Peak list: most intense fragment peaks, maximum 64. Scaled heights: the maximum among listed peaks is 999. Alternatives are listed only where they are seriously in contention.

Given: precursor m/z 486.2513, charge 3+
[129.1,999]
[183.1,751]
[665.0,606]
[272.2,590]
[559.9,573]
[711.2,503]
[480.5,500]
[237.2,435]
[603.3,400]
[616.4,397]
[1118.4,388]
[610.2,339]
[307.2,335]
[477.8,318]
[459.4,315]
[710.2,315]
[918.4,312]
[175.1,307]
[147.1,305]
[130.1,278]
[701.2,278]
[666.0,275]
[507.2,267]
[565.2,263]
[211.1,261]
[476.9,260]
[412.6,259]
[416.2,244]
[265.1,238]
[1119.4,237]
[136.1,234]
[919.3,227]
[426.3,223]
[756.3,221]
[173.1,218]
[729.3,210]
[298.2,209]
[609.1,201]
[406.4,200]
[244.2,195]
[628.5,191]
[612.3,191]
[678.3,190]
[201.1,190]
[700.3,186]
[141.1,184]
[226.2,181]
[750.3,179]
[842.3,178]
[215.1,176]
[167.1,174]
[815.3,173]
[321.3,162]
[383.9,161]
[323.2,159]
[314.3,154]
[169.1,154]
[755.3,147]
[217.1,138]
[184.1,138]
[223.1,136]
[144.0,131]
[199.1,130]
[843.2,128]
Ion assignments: {"147.1": "y1 +K", "307.2": "y2 +C[+57.0215]", "507.2": "y4 +TV", "701.2": "y6 +GH", "918.4": "y8 +GC[+57.0215]", "459.4": "y8++", "1118.4": "y10 +SL", "559.9": "y10++", "616.4": "y11++ +I", "665.0": "y12++ +P", "226.2": "b2 +KP", "426.3": "b4 +IS", "756.3": "b7 +LGC[+57.0215]", "129.1": "y1-H2O", "480.5": "prec-H2O+++", "919.3": "y8 isotope", "1119.4": "y10 isotope"}
Assignment: KPISLGC[+57.0215]GHTVC[+57.0215]K (secure, 99%)
Modifications: carbamidomethylation on C7 and carbamidomethylation on C12 | Elemental formula: C61H105N19O18S2 | Theoretical neutral mass: 1455.7326 Da | Error: -0.4 ppm | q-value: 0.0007 | Protein match: Roquin-1 (RC3H1, Q5TC82) | Species: Homo sapiens | Residues whose order the peaks leave open: G6-C7, G8-H9, T10-V11

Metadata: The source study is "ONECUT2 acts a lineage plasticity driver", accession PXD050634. The specimen is from Homo sapiens. Enzyme used for proteolysis: trypsin. Run on Orbitrap Fusion Lumos. Fragment masses are of low resolution, good to about 0.5 m/z.